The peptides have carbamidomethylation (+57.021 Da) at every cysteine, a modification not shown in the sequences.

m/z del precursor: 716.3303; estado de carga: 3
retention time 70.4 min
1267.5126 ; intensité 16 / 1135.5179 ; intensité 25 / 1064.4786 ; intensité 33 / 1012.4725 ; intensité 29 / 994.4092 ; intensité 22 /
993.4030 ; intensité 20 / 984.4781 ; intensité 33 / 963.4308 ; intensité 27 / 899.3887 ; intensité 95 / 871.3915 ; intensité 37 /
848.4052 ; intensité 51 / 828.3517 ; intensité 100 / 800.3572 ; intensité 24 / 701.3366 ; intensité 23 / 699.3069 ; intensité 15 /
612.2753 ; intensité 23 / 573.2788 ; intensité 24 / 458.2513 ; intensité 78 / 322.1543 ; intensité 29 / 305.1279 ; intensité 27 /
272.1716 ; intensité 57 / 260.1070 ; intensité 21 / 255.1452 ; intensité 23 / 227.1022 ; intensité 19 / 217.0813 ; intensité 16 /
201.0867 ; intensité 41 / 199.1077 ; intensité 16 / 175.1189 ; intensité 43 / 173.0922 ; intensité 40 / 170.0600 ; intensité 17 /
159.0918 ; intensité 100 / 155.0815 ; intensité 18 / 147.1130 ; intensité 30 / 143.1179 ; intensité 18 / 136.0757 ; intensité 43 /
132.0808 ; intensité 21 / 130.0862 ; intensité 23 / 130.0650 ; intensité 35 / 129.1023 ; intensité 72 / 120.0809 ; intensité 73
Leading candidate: RYYESEALATDFQDWPR
ID confidence: 99%
Modified residues: none; Calculated monoisotopic mass: 2145.9756 Da; Share of listed intensity explained: 74%; Cleavages seen: 13 of 16; Precursor neutral mass: 2145.969 Da; Order not shown by the fragments: R1-E4
What each peak is:
y1: 175.1189
y2: 272.1716
y3: 458.2513
y4: 573.2788
y5: 701.3366
y6: 848.4052
y7: 963.4308
y8: 1064.4786
y9: 1135.5179
b4: 612.2753
b5: 699.3069
b6: 828.3517
b7: 899.3887
b8: 1012.4725
y2-NH3: 255.1452
a6: 800.3572
a7: 871.3915
a8: 984.4781
internal AT-H2O: 155.0815
internal AT: 173.0922
internal EA: 201.0867
internal ES: 217.0813
Imm-F: 120.0809
Imm-Y: 136.0757
Imm-W: 159.0918

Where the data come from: The protease here was trypsin. The instrument used was Q Exactive.